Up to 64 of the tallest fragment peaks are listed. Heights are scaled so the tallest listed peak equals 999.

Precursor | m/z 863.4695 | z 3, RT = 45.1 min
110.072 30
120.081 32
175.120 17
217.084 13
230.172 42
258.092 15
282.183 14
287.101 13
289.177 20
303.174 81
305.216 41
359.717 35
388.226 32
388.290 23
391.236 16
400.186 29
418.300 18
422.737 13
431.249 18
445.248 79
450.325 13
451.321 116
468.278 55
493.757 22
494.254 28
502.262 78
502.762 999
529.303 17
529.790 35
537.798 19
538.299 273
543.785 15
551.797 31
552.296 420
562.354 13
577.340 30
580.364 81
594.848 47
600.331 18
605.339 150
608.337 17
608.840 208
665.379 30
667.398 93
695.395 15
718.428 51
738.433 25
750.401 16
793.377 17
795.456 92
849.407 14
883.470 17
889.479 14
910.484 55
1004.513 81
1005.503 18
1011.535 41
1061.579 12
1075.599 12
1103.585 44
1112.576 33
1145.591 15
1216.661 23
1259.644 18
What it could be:
1) (+304.21)-YHLGNDVILFTTDGASEK(+304.21)	99%
PTMs: a TMTpro tag on the N-terminus and a TMTpro tag on K18
Calculated mass: 2587.3779 Da
Precursor mass error: +3.4 ppm
Explained intensity: 78%
Backbone bonds with an ion: 17 of 17
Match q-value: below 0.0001
Matched peaks:
110.07  immonium H
120.08  immonium F
217.08  internal-TD
287.10  internal-GND
303.17  b2++
305.22  intact tag
359.72  b3++
388.23  b4++
400.19  internal-LGND
445.25  b5++
451.32  y1
468.28  b1
493.76  b6-H2O++
494.25  b6-NH3++
502.76  b6++
543.79  b7-NH3++
552.30  b7++
562.35  y2-H2O
577.34  a2
580.36  y2
600.33  b8-NH3++
605.34  b2
608.84  b8++
665.38  b9++
667.40  y3
718.43  b3
738.43  y4
795.46  y5
889.48  b5
910.48  y6
1004.51  b6
1011.54  y7
1103.59  b7
1112.58  y8
1216.66  b8
1259.64  y9

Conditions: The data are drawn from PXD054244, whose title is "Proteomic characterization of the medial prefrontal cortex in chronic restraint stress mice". Sample origin: Mus musculus. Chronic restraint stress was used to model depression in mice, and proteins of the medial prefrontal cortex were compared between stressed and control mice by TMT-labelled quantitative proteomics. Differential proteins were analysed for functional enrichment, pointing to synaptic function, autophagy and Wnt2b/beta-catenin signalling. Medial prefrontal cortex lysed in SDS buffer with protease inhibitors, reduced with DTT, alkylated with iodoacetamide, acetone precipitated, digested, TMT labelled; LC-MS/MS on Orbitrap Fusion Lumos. Conditions of this sample: material: medial prefrontal cortex. Digested with trypsin. Spectra from Orbitrap Fusion Lumos.